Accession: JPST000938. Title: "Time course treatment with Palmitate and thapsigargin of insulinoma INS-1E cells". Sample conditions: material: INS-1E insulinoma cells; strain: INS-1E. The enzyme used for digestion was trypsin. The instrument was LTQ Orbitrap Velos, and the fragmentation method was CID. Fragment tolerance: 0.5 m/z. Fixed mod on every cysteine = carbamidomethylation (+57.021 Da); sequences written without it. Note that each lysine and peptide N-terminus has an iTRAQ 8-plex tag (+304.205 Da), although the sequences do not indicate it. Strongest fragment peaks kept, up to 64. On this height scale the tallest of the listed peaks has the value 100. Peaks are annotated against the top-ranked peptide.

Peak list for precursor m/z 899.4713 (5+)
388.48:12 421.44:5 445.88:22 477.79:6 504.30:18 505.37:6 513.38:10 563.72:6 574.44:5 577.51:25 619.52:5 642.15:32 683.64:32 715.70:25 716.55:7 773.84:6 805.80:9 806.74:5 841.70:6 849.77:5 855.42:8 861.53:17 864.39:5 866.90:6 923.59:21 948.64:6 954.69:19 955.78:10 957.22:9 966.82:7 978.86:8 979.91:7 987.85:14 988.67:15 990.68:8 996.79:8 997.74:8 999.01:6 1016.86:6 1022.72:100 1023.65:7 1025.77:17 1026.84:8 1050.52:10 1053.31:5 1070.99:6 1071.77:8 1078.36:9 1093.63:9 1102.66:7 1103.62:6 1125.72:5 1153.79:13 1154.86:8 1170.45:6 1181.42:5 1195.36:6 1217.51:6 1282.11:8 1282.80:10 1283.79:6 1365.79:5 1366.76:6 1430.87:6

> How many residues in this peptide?
The peptide is 37 residues long.

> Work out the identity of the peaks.
m/z 388.48: y6++
m/z 421.44: b5++
m/z 445.88: y7++
m/z 504.30: y4
m/z 505.37: y4 13C
m/z 513.38: b7++
m/z 574.44: b2
m/z 577.51: b8++
m/z 642.15: b9++
m/z 715.70: b10++
m/z 841.70: b5
m/z 954.69: b6
m/z 955.78: b6 13C
m/z 957.22: b15++
m/z 996.79: y17++
m/z 1025.77: b7
m/z 1026.84: b7 13C
m/z 1053.31: y18++
m/z 1078.36: b17++
m/z 1153.79: b8
m/z 1154.86: b8 13C
m/z 1195.36: b19++
m/z 1282.80: b9
m/z 1283.79: b9 13C

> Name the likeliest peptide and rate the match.
IRGPLLAQEM(+15.99)PTVSVLEYALPQRPPQGPEDDRDLSER
Match probability: 99%
Alternatives: none close

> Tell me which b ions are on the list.
b2, b5, b6, b7, b8, b9, b10, b15, b17 and b19.

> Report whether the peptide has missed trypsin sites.
2, after R2 and R32.